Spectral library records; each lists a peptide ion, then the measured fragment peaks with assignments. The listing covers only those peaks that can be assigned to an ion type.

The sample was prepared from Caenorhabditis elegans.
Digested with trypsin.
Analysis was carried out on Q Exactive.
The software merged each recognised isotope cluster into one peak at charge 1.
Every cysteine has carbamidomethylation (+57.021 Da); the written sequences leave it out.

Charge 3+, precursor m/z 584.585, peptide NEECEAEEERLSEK
productMz: 147.113, height: 198, ann: y1
productMz: 216.098, height: 365, ann: a2
productMz: 226.082, height: 196, ann: b2-H2O
productMz: 227.065, height: 53, ann: b2-NH3
productMz: 244.094, height: 279, ann: b2
productMz: 272.069, height: 112, ann: int(EC-H2O)
productMz: 290.080, height: 171, ann: int(EC)
productMz: 356.109, height: 54, ann: b3-NH3
productMz: 361.116, height: 58, ann: int(CEA)
productMz: 363.187, height: 79, ann: y3
productMz: 373.135, height: 83, ann: b3
productMz: 381.211, height: 68, ann: y6++
productMz: 632.372, height: 58, ann: y5
productMz: 761.417, height: 101, ann: y6
productMz: 890.454, height: 278, ann: y7
productMz: 1019.501, height: 338, ann: y8
productMz: 1090.538, height: 858, ann: y9
productMz: 1201.574, height: 56, ann: y10-H2O
productMz: 1219.577, height: 486, ann: y10
productMz: 1361.589, height: 172, ann: y11-H2O
productMz: 1379.610, height: 999, ann: y11
productMz: 1490.642, height: 575, ann: y12-H2O
productMz: 1508.652, height: 712, ann: y12
productMz: 1619.689, height: 78, ann: y13-H2O
productMz: 1637.702, height: 74, ann: y13
Match probability: 99%